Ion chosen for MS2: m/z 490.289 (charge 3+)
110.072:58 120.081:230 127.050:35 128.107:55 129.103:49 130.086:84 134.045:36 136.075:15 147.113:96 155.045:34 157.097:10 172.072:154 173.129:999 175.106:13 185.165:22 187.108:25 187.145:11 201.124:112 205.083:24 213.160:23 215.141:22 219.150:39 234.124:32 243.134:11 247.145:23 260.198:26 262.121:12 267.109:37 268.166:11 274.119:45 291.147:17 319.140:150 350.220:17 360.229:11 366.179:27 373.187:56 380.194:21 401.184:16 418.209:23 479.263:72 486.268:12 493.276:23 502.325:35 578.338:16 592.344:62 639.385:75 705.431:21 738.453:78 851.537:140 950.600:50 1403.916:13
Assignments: -
Interpretation: no confident match

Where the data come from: This sample is of Bacillus subtilis subsp. subtilis str. 168 origin. Sample conditions: strain: 168. Enzyme used for proteolysis: trypsin. Instrument of acquisition: Q Exactive.